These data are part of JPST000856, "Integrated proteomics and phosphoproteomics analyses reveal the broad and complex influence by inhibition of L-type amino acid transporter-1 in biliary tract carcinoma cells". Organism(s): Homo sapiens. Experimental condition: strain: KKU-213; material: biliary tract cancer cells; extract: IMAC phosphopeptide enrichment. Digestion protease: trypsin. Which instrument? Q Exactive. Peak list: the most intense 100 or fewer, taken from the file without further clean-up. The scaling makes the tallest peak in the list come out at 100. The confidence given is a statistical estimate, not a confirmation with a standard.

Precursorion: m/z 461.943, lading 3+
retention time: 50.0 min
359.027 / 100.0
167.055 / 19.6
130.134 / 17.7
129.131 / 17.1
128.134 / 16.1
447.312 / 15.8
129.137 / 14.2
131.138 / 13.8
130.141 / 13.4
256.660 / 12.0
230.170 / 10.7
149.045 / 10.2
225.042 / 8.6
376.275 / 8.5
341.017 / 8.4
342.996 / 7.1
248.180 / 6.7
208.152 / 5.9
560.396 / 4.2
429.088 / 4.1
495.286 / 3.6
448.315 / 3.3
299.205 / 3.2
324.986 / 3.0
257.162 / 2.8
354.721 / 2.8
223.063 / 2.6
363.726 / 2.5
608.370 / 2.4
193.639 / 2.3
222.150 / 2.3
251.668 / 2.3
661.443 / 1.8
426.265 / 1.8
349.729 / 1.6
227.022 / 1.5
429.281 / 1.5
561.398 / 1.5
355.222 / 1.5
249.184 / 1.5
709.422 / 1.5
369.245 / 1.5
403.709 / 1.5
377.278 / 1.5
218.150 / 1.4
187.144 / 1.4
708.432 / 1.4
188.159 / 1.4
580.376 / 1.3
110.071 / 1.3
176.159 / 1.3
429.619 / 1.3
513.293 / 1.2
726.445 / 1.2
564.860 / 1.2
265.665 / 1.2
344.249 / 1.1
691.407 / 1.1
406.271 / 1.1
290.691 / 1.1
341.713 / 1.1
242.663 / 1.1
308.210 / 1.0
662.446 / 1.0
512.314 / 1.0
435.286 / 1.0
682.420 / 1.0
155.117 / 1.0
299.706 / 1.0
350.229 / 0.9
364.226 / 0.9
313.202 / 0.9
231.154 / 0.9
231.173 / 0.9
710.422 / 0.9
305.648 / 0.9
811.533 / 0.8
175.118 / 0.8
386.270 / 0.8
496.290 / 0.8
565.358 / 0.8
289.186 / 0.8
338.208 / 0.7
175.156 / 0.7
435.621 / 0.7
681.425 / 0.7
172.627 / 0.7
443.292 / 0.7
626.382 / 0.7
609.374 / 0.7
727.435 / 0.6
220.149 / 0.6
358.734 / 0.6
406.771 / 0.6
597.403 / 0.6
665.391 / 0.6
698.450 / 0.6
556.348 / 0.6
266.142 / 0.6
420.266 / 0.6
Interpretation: [TMT6plex]-RGS[Phospho]LTIAK[TMT6plex] (high, 95%); or [TMT6plex]-RGSLT[Phospho]IAK[TMT6plex] (very low, 5%)
Too few site-determining ions to place the modification firmly.
Chemical formula: C52[13C]8H109N14[15N]2O18P
Share of listed intensity explained: 42%
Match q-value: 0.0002
From protein: Zinc finger CCCH domain-containing protein 7B (ZC3H7B, Q9UGR2)
Position in protein: 534-541
Organism: Homo sapiens
Neutral mass: 1382.807 Da
Order taken from the database: none
Explained peaks, assuming the first:
128.134: reporter ion
129.131: reporter ion
129.137: reporter ion
130.134: reporter ion
130.141: reporter ion
131.138: reporter ion
193.639: b(1)²⁺
222.150: b(2)²⁺
230.170: tag ion
231.173: tag ion+i
256.660: b(3)-H3PO4²⁺
257.162: b(3)-H3PO4²⁺+i
305.648: b(3)²⁺
313.202: b(4)-H3PO4²⁺
363.726: b(5)-H3PO4²⁺
364.226: b(5)-H3PO4²⁺+i
376.275: y(1)
377.278: y(1)+i
386.270: b(1)
403.709: b(5)-H2O²⁺
420.266: b(6)-H3PO4²⁺
426.265: b(2)-NH3
429.281: parent-H3PO4³⁺
429.619: parent-H3PO4³⁺+i
443.292: b(2)
447.312: y(2)
448.315: y(2)+i
512.314: b(3)-H3PO4
560.396: y(3)
561.398: y(3)+i
661.443: y(4)
662.446: y(4)+i
726.445: b(5)-H3PO4